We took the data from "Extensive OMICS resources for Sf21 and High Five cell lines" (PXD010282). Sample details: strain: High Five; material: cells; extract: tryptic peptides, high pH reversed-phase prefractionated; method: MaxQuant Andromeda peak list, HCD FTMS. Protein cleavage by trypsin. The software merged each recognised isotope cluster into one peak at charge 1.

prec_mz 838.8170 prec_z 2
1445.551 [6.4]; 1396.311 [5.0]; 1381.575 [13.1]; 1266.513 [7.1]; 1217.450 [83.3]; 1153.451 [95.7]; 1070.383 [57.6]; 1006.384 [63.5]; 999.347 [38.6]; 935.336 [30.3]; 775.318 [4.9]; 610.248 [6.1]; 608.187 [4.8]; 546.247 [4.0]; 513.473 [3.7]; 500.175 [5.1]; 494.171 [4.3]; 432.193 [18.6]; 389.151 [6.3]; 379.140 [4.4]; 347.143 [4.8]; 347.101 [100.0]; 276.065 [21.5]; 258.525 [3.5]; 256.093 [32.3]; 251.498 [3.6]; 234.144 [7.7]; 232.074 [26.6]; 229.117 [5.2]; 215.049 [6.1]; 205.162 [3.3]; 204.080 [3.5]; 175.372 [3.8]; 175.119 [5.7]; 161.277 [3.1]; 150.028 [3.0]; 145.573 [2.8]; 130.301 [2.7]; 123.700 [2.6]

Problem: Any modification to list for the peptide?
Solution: Yes. Modification list: carbamidomethylation on C2, carbamidomethylation on C7, oxidation on M10 and carbamidomethylation on C11.

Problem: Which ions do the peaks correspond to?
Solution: {"175.119": "y1", "610.248": "y4", "999.347": "y7", "500.175": "y7++", "1070.383": "y8", "1217.450": "y9", "1445.551": "y11", "232.074": "b2", "347.101": "b3", "546.247": "y4-CH4SO", "775.318": "y6-CH4SO", "1006.384": "y8-CH4SO", "1153.451": "y9-CH4SO", "935.336": "b8-NH3", "204.080": "a2", "229.117": "int(DI)", "276.065": "int(C(+57.02)D)", "379.140": "int(FAC(+57.02))", "389.151": "int(C(+57.02)DI)"}

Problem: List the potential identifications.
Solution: AC(+57.02)DIFAC(+57.02)NDM(+15.99)C(+57.02)QR - 99%

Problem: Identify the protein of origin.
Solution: Tenascin-like isoform X1 (LOC113507201, A0A7E5WYC5, Trichoplusia ni), residues 302 to 314.

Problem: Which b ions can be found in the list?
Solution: b2 and b3.

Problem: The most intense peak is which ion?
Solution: The peak at m/z 347.101 belongs to b3, i.e. the first 3 residues (ACD), charge 1+.

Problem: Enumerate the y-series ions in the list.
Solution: y1, y4, y7, y8, y9 and y11.